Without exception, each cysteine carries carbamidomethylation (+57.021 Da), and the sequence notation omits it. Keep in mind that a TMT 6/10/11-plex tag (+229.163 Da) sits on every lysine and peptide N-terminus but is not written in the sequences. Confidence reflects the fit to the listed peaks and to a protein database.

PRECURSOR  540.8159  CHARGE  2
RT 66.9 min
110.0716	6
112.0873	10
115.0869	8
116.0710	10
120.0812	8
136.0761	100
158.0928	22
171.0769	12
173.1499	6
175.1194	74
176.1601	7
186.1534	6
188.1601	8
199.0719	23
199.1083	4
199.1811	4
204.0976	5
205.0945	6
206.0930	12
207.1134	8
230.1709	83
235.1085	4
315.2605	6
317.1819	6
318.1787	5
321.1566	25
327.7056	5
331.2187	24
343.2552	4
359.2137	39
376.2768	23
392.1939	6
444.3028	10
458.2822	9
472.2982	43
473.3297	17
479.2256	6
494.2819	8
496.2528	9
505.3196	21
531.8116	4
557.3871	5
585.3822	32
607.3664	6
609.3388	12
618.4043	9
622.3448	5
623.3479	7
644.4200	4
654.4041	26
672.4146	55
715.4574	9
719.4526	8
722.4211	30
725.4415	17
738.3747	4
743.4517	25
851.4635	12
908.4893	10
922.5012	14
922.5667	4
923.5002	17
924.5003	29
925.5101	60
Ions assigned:
y(1)	175.12
y(4)	496.25
y(5)	609.34
y(6)	722.42
b(1)	359.21
b(2)	472.30
b(3)	585.38
b(4)	672.41
b(5)	743.45
y(1)-NH3	158.09
y(2)-NH3	321.16
y(3)-NH3	392.19
y(4)-NH3	479.23
b(4)-H2O	654.40
b(5)-H2O	725.44
a(1)	331.22
a(2)	444.30
a(3)	557.39
a(4)	644.42
a(5)	715.46
prec-H2O++	531.81
int(AY-CO)	207.11
int(AY)	235.11
Imm-R-NH3	112.09
Imm-Y	136.08
cleaved tag	230.17
Best hit: EIISAYR (99%)
Modifications: only the fixed ones | Monoisotopic mass: 1079.6178 Da | Intensity explained: 62% | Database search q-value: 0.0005 | Protein's organism: Saccharomyces cerevisiae | Neutral mass: 1079.617 Da

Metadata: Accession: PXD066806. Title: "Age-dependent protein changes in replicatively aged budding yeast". Origin (species): Saccharomyces cerevisiae. Sample details: strain: BY4743 (diploid); material: isolated nuclei. Proteolysis: trypsin. Acquired on Q Exactive.